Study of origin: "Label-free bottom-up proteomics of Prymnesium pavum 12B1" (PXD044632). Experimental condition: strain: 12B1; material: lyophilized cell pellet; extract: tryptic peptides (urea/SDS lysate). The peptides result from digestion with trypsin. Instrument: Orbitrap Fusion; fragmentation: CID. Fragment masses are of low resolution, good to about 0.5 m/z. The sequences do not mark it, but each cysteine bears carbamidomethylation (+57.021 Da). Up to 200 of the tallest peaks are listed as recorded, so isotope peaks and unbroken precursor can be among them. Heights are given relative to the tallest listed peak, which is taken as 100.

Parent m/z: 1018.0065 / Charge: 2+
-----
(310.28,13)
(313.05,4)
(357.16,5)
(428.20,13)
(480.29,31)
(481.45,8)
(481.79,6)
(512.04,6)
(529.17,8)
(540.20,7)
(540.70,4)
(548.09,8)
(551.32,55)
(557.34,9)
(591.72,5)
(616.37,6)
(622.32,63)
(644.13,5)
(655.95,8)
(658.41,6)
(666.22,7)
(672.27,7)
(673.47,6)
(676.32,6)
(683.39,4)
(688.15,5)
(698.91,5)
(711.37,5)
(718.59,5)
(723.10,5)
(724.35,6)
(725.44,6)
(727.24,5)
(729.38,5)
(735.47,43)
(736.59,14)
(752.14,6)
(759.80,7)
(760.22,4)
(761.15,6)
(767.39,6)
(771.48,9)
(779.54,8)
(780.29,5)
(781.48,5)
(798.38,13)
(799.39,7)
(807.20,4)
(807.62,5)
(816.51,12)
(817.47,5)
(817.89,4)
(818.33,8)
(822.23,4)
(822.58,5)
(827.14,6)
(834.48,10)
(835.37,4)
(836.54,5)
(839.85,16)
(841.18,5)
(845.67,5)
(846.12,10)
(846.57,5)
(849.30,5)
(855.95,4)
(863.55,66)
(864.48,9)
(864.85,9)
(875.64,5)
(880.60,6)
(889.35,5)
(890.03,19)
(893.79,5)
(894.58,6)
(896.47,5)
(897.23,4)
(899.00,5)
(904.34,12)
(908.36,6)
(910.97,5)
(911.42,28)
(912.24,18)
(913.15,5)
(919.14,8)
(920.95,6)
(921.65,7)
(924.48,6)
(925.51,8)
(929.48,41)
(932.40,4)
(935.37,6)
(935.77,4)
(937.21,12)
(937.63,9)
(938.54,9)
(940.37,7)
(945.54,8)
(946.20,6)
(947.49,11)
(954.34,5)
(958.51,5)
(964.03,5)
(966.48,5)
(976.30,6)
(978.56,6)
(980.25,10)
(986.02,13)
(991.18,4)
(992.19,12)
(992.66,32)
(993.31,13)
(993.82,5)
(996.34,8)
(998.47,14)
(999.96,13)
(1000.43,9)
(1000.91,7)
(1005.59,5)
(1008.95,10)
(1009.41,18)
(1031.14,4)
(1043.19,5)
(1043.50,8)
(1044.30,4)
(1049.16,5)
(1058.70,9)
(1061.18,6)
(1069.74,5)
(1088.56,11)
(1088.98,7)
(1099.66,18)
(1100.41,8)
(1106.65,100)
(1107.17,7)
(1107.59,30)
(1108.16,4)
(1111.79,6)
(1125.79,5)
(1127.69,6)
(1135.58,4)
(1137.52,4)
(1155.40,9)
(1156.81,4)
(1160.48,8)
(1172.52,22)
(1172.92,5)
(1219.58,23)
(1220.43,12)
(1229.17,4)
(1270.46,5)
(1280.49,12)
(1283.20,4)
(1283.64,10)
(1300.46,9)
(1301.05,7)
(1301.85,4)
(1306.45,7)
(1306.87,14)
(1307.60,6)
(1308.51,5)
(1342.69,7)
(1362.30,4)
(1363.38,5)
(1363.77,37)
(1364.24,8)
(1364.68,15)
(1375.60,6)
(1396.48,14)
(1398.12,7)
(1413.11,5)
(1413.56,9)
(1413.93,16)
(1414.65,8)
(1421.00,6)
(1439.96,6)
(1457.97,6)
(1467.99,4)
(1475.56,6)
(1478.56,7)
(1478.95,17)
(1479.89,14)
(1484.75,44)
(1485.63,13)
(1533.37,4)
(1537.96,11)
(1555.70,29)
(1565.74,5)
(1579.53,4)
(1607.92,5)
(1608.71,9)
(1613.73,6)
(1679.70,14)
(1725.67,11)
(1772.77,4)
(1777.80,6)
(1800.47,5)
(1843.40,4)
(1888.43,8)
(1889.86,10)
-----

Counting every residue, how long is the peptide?
A total of 20 residues.

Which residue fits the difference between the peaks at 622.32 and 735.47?
The residue matching the gap of 113.15 is leucine or isoleucine (L/I), residue mass 113.08.

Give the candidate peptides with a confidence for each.
1. AWVAEDGSINEGALAAGLYK | confident

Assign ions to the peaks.
* 310.28 = y2 +YK
* 480.29 = y4 +GL
* 551.32 = y5 +A
* 622.32 = y6 +A
* 735.47 = y7 +L
* 863.55 = y9 +GA
* 992.66 = y10 +E
* 1106.65 = y11 +N
* 1219.58 = y12 +I
* 1306.87 = y13 +S
* 1363.77 = y14 +G
* 1607.92 = y16 +ED
* 357.16 = b3 +AWV
* 428.20 = b4 +A
* 557.34 = b5 +E
* 672.27 = b6 +D
* 729.38 = b7 +G
* 816.51 = b8 +S
* 929.48 = b9 +I
* 1043.50 = b10 +N
* 1172.52 = b11 +E
* 1413.56 = b14 +GAL
* 1484.75 = b15 +A
* 1555.70 = b16 +A
* 711.37 = b7-H2O
* 798.38 = b8-H2O
* 911.42 = b9-H2O
* 1283.64 = b13-NH3
* 1008.95 = precursor-H2O 2+
* 481.45 = y4 M+1
* 736.59 = y7 M+1
* 799.39 = b8-H2O M+1
* 817.47 = b8 M+1
* 864.48 = y9 M+1
* 912.24 = b9-H2O M+1
* 1220.43 = y12 M+1
* 1485.63 = b15 M+1